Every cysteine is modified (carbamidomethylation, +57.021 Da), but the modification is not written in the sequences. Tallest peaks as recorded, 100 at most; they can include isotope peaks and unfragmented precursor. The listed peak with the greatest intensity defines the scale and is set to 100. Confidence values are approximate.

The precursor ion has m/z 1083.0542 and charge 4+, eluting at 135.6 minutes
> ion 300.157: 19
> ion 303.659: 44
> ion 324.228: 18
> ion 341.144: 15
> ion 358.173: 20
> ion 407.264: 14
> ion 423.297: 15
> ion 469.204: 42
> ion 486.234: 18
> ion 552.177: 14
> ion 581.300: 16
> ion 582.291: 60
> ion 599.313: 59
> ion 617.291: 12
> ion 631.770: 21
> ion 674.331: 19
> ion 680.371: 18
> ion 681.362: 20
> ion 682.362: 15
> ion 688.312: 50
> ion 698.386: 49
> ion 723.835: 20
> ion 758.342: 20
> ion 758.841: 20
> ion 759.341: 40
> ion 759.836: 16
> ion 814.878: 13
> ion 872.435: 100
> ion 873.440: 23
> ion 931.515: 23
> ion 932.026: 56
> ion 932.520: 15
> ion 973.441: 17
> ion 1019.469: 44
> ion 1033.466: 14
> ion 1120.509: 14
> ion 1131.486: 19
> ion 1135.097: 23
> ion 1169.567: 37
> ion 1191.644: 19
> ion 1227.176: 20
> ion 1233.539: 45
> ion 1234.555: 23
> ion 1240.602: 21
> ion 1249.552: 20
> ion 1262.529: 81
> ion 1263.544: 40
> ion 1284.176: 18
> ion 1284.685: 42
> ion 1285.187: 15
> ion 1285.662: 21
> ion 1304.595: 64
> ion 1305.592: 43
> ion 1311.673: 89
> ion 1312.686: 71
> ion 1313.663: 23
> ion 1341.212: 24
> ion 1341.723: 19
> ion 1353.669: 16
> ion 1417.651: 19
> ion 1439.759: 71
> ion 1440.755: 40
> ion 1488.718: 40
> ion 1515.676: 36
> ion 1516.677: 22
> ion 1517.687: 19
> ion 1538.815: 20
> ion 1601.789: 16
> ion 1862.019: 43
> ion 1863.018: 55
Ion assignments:
- 407.264: y3
- 1311.673: y11
- 1439.759: y12
- 1538.815: y13
- 1862.019: y16
- 931.515: y16²⁺
- 1135.097: y19²⁺
- 1191.644: y20²⁺
- 1227.176: y21²⁺
- 1284.685: y22²⁺
- 1341.212: y23²⁺
- 358.173: b4
- 486.234: b5
- 599.313: b6
- 698.386: b7
- 973.441: b9
- 1120.509: b10
- 1249.552: b11
- 341.144: b4-NH3
- 469.204: b5-NH3
- 581.300: b6-H2O
- 582.291: b6-NH3
- 680.371: b7-H2O
- 681.362: b7-NH3
- 300.157: int. LDA
- 324.228: int. PLL
- 423.297: int. PLLV
- 552.177: int. CDFE
- 682.362: b7-NH3 iso1
- 1285.187: y22²⁺ iso1
- 1312.686: y11 iso1
- 1341.723: y23²⁺ iso1
- 1440.755: y12 iso1
- 1863.018: y16 iso1
Proposed sequence: QTGAQIVCDFEGQTLLDALDYQ[Deamidated]PLLVKPNNHELEAIFK 30% or none of these 70%

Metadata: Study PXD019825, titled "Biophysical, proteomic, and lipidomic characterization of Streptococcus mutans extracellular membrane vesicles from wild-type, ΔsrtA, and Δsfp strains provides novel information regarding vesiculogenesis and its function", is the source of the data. Taxon: Streptococcus mutans serotype C. The sample: material: cytoplasmic membrane; medium: Terleckyj defined medium; genotype: wild type. The sample was digested using trypsin. Acquired on Q Exactive HF.